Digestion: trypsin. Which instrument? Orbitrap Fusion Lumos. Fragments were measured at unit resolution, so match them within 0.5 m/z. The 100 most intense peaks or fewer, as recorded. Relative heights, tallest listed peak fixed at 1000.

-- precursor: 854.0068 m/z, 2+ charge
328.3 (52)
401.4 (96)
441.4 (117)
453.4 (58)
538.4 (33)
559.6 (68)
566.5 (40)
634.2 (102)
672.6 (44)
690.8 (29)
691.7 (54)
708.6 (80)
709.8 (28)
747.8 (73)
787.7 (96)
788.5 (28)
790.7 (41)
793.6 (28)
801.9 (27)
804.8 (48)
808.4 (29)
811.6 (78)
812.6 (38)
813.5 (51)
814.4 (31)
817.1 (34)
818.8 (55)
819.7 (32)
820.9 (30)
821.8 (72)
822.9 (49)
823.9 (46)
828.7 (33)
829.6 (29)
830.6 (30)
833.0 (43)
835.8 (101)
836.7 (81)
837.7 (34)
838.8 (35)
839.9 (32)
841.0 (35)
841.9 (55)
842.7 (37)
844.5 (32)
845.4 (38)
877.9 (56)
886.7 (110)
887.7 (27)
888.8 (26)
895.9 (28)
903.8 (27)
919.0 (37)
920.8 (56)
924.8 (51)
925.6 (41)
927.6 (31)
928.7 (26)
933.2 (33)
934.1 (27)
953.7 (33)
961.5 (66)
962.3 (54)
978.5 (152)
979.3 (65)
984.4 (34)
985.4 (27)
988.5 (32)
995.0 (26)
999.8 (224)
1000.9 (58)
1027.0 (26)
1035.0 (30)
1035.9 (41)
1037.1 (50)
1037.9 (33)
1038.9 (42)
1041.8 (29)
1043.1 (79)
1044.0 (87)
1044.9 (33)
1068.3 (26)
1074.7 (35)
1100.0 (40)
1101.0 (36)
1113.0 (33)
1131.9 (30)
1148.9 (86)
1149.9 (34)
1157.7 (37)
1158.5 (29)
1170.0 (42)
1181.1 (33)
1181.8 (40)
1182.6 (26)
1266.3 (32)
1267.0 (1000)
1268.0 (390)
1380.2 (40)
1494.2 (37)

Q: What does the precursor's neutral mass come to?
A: That works out to 1705.999 Da: (m/z − 1.00728) × 2.

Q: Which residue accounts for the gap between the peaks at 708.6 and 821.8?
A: The two peaks differ by 113.2; this matches leucine or isoleucine (L/I), residue mass 113.1.

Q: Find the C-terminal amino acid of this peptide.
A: Lysine, K.

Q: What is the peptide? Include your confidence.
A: NVNLPGIIVDLPTITK
Confidence in the match: confident, 99%

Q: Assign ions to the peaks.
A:
559.6,y5
672.6,y6 +L
787.7,y7 +D
886.7,y8 +V
999.8,y9 +I
1267.0,y12 +PGI
634.2,y12(2+)
1494.2,y14 +NL
328.3,b3 +NVN
441.4,b4 +L
538.4,b5 +P
708.6,b7 +GI
821.8,b8 +I
920.8,b9 +V
1035.9,b10 +D
1148.9,b11 +L
691.7,b7-17
903.8,b9-17
1131.9,b11-17
788.5,y7 isotope
822.9,b8 isotope
887.7,y8 isotope
1000.9,y9 isotope
1149.9,b11 isotope
1268.0,y12 isotope

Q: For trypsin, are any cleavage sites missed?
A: No site was missed.

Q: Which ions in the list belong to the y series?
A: y5, y6, y7, y8, y9, y12 and y14.

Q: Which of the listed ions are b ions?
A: b3, b4, b5, b7, b8, b9, b10 and b11.